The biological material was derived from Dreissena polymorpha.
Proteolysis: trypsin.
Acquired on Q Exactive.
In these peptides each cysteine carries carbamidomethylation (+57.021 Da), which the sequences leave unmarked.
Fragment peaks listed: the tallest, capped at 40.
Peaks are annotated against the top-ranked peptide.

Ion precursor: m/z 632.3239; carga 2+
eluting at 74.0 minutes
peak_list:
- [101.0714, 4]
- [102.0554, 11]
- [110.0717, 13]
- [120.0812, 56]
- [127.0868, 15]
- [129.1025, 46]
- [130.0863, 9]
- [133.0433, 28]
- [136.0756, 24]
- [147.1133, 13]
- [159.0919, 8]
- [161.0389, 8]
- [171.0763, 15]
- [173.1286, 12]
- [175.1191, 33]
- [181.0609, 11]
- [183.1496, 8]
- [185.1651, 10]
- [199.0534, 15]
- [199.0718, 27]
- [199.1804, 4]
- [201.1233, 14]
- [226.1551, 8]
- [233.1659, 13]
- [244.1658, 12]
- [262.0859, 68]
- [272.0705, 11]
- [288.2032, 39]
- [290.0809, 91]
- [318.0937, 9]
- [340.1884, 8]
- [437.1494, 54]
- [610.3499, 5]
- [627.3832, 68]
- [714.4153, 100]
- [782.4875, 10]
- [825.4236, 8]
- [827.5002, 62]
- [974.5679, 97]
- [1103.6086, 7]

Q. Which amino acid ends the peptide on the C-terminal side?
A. Residue: arginine (R).

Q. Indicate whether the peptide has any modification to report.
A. None to report.

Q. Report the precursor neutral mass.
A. It comes to 1262.633 Da, via (m/z − 1.00728) × 2.

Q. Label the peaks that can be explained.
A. y1 at 175.1191, y2 at 288.2032, y5 at 627.3832, y6 at 714.4153, y7 at 827.5002, y8 at 974.5679, y9 at 1103.6086, b2 at 290.0809, b3 at 437.1494, b2-H2O at 272.0705, a1 at 133.0433, a2 at 262.0859, int LS-CO at 173.1286, int LS at 201.1233, int PLE at 340.1884, immonium E at 102.0554, immonium F at 120.0812

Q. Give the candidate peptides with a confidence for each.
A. CEFLSPLELR
Posterior probability: 99%

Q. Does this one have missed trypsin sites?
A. No.

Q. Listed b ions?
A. b2 and b3.

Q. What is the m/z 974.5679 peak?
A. The annotation at m/z 974.5679 is y8, which stands for the last 8 residues (FLSPLELR), charge 1+.

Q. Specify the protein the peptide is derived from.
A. protein kinase C (DPMN_157110, A0A9D4EHH7), residues 193 to 202.